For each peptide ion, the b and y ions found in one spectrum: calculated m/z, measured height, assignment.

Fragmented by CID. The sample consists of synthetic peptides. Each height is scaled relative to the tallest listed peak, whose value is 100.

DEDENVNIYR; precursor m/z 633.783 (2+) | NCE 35
<245.077, 18> "b2"
<338.182, 72> "y2"
<360.104, 11> "b3"
<389.714, 1> "y6²⁺"
<451.266, 21> "y3"
<454.235, 1> "y7²⁺"
<489.146, 14> "b4"
<511.749, 11> "y8²⁺"
<565.309, 100> "y4"
<576.270, 2> "y9²⁺"
<603.189, 14> "b5"
<664.378, 25> "y5"
<702.258, 53> "b6"
<778.421, 43> "y6"
<816.301, 9> "b7"
<907.463, 16> "y7"
<929.385, 47> "b8"
<1022.490, 45> "y8"
<1092.448, 10> "b9"
<1151.533, 1> "y9"

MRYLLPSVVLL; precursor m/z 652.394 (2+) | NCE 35
<245.186, 10> "y2"
<288.149, 1> "b2"
<339.194, 1> "b5²⁺"
<344.254, 2> "y3"
<431.236, 1> "b7²⁺"
<443.323, 1> "y4"
<451.212, 1> "b3"
<480.770, 8> "b8²⁺"
<530.305, 73> "b9²⁺"
<530.355, 73> "y5"
<564.296, 8> "b4"
<586.847, 100> "b10²⁺"
<586.874, 100> "y10²⁺"
<627.408, 28> "y6"
<677.380, 31> "b5"
<740.492, 4> "y7"
<774.433, 1> "b6"
<853.576, 1> "y8"
<861.465, 1> "b7"
<960.534, 11> "b8"
<1016.639, 1> "y9"
<1059.602, 31> "b9"
<1172.686, 1> "b10"
<1172.740, 1> "y10"

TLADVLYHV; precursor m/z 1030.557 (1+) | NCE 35
<401.203, 3> "b4"
<418.208, 17> "y3"
<500.271, 4> "b5"
<531.293, 14> "y4"
<613.356, 12> "b6"
<630.361, 15> "y5"
<745.388, 9> "y6"
<776.419, 24> "b7"
<816.425, 10> "y7"
<913.478, 100> "b8"
<929.509, 1> "y8"

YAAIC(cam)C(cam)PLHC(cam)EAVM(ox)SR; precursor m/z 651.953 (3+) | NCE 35
<235.108, 9> "b2"
<254.631, 1> "y4²⁺"
<262.151, 1> "y2"
<290.150, 1> "y5²⁺"
<306.145, 12> "b3"
<409.186, 1> "y3"
<419.229, 4> "b4"
<503.216, 2> "y8²⁺"
<508.255, 1> "y4"
<559.758, 1> "y9²⁺"
<579.260, 4> "b5"
<579.292, 4> "y5"
<608.284, 11> "y10²⁺"
<623.762, 2> "b10²⁺"
<688.283, 21> "b11²⁺"
<688.299, 21> "y11²⁺"
<708.334, 1> "y6"
<723.802, 1> "b12²⁺"
<739.290, 3> "b6"
<768.315, 100> "y12²⁺"
<836.343, 1> "b7"
<846.854, 1> "b14²⁺"
<868.365, 2> "y7"
<890.370, 1> "b15²⁺"
<895.894, 10> "y15²⁺"
<949.427, 1> "b8"
<1005.424, 1> "y8"
<1118.508, 1> "y9"
<1215.561, 1> "y10"
<1446.596, 1> "b12"